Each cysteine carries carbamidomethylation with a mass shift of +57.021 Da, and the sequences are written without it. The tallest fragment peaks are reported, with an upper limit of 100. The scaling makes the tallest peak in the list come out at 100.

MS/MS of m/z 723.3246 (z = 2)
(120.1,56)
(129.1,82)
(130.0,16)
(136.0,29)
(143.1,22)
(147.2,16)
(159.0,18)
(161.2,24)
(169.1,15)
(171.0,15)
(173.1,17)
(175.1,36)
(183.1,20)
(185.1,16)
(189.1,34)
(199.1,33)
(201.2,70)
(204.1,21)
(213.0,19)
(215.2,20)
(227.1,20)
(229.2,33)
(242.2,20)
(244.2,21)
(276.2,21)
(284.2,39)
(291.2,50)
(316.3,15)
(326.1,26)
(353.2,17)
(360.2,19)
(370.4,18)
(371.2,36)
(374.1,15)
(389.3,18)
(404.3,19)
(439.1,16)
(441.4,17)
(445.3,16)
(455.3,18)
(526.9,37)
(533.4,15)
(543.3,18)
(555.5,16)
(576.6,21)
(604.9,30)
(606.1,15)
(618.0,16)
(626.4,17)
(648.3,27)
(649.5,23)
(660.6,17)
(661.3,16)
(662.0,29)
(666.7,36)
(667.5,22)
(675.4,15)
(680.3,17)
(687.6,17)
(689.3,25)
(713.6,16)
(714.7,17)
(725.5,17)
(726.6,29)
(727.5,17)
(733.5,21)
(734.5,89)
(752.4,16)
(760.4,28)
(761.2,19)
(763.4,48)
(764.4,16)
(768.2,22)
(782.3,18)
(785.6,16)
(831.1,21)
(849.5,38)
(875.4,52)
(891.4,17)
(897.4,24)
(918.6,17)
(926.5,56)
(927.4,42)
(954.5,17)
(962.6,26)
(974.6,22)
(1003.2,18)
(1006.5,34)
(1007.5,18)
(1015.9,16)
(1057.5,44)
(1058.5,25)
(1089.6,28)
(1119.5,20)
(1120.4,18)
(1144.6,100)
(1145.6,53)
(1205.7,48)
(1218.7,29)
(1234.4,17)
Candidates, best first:
- STISMYDEDLSGK (very strong)
Chemical formula: C60H96N14O25S; Error: -3.1 ppm; Intensity explained: 28%; Bonds covered: 10 of 12; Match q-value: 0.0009; Precursor neutral mass: 1444.635 Da
Matched peaks: y1 = 147.2 | y2 = 204.1 | y3 = 291.2 | y4 = 404.3 | y6 = 648.3 | y7 = 763.4 | y8 = 926.5 | y9 = 1057.5 | y10 = 1144.6 | b2 = 189.1 | b4 = 389.3 | y1-18 = 129.1 | b3-18 = 284.2 | b4-18 = 371.2 | a2 = 161.2 | imm(Y) = 136.0 | y7+i = 764.4 | y9+i = 1058.5 | y10+i = 1145.6

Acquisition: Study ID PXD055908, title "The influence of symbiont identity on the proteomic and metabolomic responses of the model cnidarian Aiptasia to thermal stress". organism=Exaiptasia diaphana. The study asks how the identity of the dinoflagellate symbiont (native Breviolum minutum versus non-native Symbiodinium microadriaticum or Durusdinium trenchii) shapes the host proteome and metabolome response of the anemone Aiptasia to heat stress. Inoculated anemones were kept at control temperature or ramped to 32 °C, with 5 replicate jars per symbiont and temperature, and the host fraction was analysed. Host fraction separated from symbionts by centrifugation, freeze-dried; proteins from metabolite-extraction pellet by filter-aided prep (SDC, reduction, alkylation, trypsin), C18 desalting; nanoLC C18 gradient, Orbitrap Fusion Lumos DDA top-20 HCD, ion-trap MS2. Sample conditions: material: host tissue fraction (symbionts removed). Protease: trypsin. Instrument: Orbitrap Fusion Lumos, HCD. MS2 resolution: low (0.5 m/z tolerance).